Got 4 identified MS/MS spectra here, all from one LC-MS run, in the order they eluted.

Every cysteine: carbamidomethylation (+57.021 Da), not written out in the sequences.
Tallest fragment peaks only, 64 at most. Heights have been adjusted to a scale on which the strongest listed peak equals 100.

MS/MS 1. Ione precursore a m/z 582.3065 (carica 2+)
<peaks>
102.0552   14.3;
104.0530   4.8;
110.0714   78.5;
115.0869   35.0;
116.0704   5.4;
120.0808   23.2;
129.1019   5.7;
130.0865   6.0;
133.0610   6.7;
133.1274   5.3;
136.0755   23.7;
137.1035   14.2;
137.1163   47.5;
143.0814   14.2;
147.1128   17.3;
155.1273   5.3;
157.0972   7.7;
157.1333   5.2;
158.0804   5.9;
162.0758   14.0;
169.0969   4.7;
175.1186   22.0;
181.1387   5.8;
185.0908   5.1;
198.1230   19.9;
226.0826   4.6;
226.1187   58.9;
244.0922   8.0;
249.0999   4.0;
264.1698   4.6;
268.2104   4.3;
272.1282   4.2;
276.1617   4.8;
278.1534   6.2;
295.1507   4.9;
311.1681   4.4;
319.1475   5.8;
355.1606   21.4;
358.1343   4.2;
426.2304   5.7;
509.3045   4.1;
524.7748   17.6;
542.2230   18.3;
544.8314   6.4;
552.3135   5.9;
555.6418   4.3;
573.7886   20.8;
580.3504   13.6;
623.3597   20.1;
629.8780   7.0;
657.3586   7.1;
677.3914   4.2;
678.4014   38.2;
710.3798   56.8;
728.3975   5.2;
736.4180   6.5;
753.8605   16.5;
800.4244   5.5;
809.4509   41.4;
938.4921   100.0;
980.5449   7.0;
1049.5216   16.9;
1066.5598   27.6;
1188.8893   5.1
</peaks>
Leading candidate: PQEVSAYLTR
Match probability: 0.99
Fragment assignments: {"102.06": "immonium E", "136.08": "immonium Y", "175.12": "y1", "198.12": "a2", "226.12": "b2", "355.16": "b3", "524.77": "y9-H2O++", "552.31": "y4", "573.79": "precursor-NH3++", "710.38": "y6", "809.45": "y7", "938.49": "y8", "1049.52": "y9-NH3", "1066.56": "y9"}

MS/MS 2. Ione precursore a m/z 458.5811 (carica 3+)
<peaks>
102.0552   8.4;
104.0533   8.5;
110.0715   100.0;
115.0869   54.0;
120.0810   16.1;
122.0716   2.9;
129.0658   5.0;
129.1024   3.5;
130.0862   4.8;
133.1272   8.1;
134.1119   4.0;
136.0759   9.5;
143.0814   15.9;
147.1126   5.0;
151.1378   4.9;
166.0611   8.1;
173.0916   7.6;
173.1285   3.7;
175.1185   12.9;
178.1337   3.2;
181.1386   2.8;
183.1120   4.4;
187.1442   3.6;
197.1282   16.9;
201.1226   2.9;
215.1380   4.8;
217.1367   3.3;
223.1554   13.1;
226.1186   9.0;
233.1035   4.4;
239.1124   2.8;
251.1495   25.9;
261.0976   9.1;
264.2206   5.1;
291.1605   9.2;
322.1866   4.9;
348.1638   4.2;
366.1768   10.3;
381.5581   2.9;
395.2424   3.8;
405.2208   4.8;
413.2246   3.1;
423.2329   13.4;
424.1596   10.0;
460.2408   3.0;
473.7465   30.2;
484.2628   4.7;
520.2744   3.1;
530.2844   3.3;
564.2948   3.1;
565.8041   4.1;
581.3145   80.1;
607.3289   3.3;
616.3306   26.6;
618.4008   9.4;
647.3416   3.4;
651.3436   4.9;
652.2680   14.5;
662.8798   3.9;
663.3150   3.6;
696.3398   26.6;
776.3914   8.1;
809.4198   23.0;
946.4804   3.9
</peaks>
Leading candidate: [+43.0058]-VTAIHIDPATHR
Match probability: 0.99
Fragment assignments: {"110.07": "immonium H", "115.09": "a1", "143.08": "b1", "173.09": "int TA", "175.12": "y1", "223.16": "int IH-CO", "226.12": "b2-H2O", "239.11": "int TH", "251.15": "int IH", "291.16": "y5++", "322.19": "int AIH", "366.18": "int HID", "405.22": "y7++", "413.22": "y3", "423.23": "int TAIH", "473.75": "y8++", "484.26": "y4", "530.28": "y9++", "564.29": "y5-NH3", "565.80": "y10++", "581.31": "y5", "607.33": "y11-H2O++", "616.33": "y11++", "696.34": "y6", "809.42": "y7", "946.48": "y8"}

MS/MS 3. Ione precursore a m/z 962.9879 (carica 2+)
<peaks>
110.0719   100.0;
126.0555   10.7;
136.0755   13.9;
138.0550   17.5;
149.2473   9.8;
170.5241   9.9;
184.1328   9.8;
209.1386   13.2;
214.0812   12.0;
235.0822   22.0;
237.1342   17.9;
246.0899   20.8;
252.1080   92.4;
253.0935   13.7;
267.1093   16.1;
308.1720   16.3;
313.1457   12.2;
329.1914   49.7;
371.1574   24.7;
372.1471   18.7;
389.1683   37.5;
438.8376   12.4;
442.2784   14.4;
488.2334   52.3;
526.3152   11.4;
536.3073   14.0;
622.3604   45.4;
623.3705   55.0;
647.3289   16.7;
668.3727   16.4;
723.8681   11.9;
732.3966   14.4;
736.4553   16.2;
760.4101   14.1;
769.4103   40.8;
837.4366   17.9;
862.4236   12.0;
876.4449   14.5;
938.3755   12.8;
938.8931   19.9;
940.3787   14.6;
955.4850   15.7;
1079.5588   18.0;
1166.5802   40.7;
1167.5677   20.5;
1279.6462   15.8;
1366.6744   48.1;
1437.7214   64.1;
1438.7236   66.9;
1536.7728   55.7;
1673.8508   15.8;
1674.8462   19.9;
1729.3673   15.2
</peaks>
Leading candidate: NHHVASLSFYTPEIPGR
Match probability: 0.99
Fragment assignments: {"110.07": "immonium H", "136.08": "immonium Y", "209.14": "int HV-CO", "235.08": "b2-NH3", "237.13": "int HV", "252.11": "b2", "308.17": "int HVA", "329.19": "y3", "371.16": "b3-H2O", "372.15": "b3-NH3", "389.17": "b3", "442.28": "y4", "488.23": "b4", "668.37": "y6", "769.41": "y7", "837.44": "y15++", "1079.56": "y9", "1166.58": "y10", "1279.65": "y11", "1366.67": "y12", "1437.72": "y13", "1438.72": "y13 isotope", "1673.85": "y15", "1674.85": "y15 isotope"}

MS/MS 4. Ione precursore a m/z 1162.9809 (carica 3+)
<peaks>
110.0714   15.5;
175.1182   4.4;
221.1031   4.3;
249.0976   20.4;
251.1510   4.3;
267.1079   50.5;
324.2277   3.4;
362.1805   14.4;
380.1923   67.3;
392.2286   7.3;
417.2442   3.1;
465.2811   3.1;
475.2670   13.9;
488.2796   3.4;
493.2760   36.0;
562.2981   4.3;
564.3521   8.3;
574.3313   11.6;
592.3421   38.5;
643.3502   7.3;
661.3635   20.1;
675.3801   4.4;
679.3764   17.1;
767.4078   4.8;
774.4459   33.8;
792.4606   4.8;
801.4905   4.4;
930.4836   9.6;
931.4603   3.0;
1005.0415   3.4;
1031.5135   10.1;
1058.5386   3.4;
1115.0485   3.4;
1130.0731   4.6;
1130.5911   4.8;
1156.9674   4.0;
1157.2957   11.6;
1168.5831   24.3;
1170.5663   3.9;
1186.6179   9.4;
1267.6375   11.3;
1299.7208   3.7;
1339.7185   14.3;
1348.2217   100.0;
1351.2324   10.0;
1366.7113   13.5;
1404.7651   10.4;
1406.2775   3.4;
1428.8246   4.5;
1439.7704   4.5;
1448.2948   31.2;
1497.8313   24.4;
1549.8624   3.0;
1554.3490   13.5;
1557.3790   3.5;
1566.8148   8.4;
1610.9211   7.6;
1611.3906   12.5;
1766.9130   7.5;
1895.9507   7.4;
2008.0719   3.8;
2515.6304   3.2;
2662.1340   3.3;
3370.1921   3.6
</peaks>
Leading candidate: EHLLVSIPLLINHLQAESIVVHTYAAHALER
Match probability: 0.99
Fragment assignments: {"110.07": "immonium H", "175.12": "y1", "249.10": "b2-H2O", "251.15": "int HL", "267.11": "b2", "324.23": "int IPL", "362.18": "b3-H2O", "380.19": "b3", "417.24": "y3", "465.28": "a4", "475.27": "b4-H2O", "488.28": "y4", "493.28": "b4", "564.35": "a5", "574.33": "b5-H2O", "592.34": "b5", "661.36": "b6-H2O", "679.38": "b6", "767.41": "y7", "774.45": "b7-H2O", "792.46": "b7", "930.48": "y8", "1031.51": "y9", "1130.07": "y20++", "1156.97": "precursor-H2O+++", "1157.30": "precursor-NH3+++", "1168.58": "y10", "1186.62": "y21++", "1267.64": "y11", "1299.72": "y23++", "1339.72": "y24-NH3++", "1348.22": "y24++", "1366.71": "y12", "1404.77": "y25++", "1439.77": "y26-NH3++", "1448.29": "y26++", "1497.83": "y27++", "1554.35": "y28++", "1566.81": "y14", "1610.92": "y29++", "1766.91": "y16", "2008.07": "y18"}

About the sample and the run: organism=Homo sapiens. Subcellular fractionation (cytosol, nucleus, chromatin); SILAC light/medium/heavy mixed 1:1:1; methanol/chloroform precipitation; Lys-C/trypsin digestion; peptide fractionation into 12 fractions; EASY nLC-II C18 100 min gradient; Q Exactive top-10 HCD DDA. Experimental condition: material: cultured cells; method: SILAC triplex (light, medium, heavy), Q Exactive HCD DDA; mixed cell types: embryonic stem cells, embryonic stem cell-derived MSC, bone marrow-derived MSC; extract: cytosolic protein fraction; fraction: 7. Digested with trypsin. Peptide fragmentation: HCD.